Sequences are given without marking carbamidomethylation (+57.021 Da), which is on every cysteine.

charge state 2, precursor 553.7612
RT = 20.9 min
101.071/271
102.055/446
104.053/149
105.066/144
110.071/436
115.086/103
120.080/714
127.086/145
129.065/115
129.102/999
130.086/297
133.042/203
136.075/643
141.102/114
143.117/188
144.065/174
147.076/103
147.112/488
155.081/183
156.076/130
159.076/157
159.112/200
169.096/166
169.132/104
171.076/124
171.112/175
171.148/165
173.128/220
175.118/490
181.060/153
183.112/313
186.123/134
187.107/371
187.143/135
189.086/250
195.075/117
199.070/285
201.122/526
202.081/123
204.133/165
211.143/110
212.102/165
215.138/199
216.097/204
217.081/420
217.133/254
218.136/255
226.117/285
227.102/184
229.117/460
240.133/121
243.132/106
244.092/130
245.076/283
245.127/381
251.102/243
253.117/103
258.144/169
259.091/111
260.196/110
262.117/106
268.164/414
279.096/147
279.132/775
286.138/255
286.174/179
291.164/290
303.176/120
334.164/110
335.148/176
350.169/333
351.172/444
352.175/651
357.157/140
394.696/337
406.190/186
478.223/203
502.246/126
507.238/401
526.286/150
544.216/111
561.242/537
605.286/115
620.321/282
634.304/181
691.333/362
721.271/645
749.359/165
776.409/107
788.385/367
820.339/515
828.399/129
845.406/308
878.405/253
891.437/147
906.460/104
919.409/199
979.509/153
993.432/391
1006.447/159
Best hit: LDEELTDSGK (99%)
Monoisotopic mass: 1105.5139 Da
Explained intensity: 23%
Bonds covered: 9 of 9
From protein: PrdX deacylase domain-containing protein 1 (LOC116307047, A0A6P8IZR7)
Protein positions: 145-154
Observed mass: 1105.508 Da
Ions assigned: 102.055 Imm-E; 129.102 y1-H2O; 130.086 y1-NH3; 147.112 y1; 186.123 y2-H2O; 187.107 y2-NH3; 201.122 a2; 204.133 y2; 229.117 b2; 291.164 y3; 406.190 y4; 507.238 y5; 620.321 y6; 749.359 y7; 878.405 y8; 993.432 y9

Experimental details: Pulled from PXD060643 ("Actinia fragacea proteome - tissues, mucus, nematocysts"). In terms of species, the sample is from Actinia fragacea. Conditions of this sample: extract: SDT buffer protein extract, trypsin digest. The digest was prepared with trypsin. Fragment spectra were generated by HCD and measured on Q Exactive HF.